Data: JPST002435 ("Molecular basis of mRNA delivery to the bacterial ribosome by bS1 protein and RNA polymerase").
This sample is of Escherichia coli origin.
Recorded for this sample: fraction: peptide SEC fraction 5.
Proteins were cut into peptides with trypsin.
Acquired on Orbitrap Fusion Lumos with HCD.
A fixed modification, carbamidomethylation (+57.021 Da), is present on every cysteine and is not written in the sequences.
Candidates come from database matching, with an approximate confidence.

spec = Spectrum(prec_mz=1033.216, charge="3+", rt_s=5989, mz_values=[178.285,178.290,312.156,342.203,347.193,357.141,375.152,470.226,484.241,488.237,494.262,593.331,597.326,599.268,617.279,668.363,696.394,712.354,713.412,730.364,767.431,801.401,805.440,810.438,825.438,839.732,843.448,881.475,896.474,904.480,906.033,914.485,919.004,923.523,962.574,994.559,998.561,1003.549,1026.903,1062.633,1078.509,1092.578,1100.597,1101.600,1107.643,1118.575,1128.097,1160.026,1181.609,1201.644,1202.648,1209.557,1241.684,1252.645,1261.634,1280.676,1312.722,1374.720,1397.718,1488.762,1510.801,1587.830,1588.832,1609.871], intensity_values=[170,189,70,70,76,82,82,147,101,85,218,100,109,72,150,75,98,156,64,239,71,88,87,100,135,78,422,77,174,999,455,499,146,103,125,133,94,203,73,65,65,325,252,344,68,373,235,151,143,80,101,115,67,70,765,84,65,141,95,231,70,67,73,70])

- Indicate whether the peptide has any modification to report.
  Yes, list methylation on E19.

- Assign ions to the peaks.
  347.193 = y3 +AEK; 494.262 = y4 +F; 593.331 = y5 +V; 904.480 = y8 +PDV; 1003.549 = y9 +V; 1118.575 = y10 +D; 1261.634 = y11 +E(me); 1374.720 = y12 +I; 1488.762 = y13 +N; 1587.830 = y14 +V; 1092.578 = y20++; 1128.097 = y21++ +A; 375.152 = b4; 488.237 = b5 +I; 617.279 = b6 +E; 730.364 = b7 +I; 843.448 = b8 +I; 914.485 = b9 +A; 1397.718 = b14; 1510.801 = b15 +I; 1609.871 = b16 +V; 357.141 = b4-H2O; 470.226 = b5-H2O; 599.268 = b6-H2O; 712.354 = b7-H2O; 825.438 = b8-H2O; 896.474 = b9-H2O; 312.156 = internal DVP; 342.203 = internal EIV; 484.241 = internal PLSGE; 597.326 = internal PLSGEI; 1588.832 = y14 M+1

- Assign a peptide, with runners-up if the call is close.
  {"DTGTIEIIAPLSGEIVNIE(me)DVPDVVFAEK": 0.90}

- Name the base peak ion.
  The annotation at m/z 904.480 is y8, which stands for the last 8 residues (PDVVFAEK), charge 1+.

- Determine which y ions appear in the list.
  y3, y4, y5, y8, y9, y10, y11, y12, y13, y14, y20 and y21.

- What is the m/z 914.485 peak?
  m/z 914.485, ion b9, the first 9 residues (DTGTIEIIA), charge 1+.

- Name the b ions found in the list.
  b4, b5, b6, b7, b8, b9, b14, b15 and b16.